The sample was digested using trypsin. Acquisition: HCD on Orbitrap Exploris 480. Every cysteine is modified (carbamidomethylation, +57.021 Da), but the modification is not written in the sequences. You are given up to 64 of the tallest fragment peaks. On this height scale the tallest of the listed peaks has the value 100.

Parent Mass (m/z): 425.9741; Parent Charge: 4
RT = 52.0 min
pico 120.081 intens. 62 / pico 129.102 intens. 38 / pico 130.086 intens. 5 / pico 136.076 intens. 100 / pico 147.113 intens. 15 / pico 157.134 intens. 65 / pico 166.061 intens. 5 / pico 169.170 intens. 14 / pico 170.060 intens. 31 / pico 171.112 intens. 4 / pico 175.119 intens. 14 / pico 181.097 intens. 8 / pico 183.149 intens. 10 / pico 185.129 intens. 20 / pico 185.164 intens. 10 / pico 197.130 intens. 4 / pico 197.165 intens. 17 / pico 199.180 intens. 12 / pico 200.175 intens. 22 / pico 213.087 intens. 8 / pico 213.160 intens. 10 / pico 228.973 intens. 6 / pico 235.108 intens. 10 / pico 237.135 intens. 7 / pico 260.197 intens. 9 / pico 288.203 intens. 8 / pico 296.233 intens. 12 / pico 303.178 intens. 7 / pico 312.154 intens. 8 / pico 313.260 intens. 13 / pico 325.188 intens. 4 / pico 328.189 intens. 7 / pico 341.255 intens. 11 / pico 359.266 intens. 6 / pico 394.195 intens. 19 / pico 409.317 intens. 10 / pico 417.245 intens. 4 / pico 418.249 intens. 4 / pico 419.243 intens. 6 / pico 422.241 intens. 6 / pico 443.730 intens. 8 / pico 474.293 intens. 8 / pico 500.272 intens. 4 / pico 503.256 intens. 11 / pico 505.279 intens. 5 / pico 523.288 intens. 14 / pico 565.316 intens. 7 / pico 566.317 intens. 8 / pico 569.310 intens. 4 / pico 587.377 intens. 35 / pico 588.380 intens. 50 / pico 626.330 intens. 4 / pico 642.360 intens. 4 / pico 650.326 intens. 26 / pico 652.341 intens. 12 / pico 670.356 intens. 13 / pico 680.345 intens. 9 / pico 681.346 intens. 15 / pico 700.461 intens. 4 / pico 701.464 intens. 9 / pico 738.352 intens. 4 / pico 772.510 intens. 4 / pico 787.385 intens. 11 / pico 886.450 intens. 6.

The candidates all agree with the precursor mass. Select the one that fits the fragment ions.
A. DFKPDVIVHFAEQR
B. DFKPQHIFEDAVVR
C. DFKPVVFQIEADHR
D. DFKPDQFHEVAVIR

The answer is A, DFKPDVIVHFAEQR. For the b and y ions, the match counts are 9 for A, 1 for B, 1 for C and 2 for D.

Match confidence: almost certain
Interpreted peaks: imm(F) (120.081), y1 (175.119), a2 (235.108), y2 (303.178), internal PDV (312.154), internal DVI (328.189), y6²⁺ (394.195), y7²⁺ (443.730), y8²⁺ (500.272), y4 (503.256), b11-H2O²⁺ (626.330), y5 (650.326), y6 (787.385), y7 (886.450)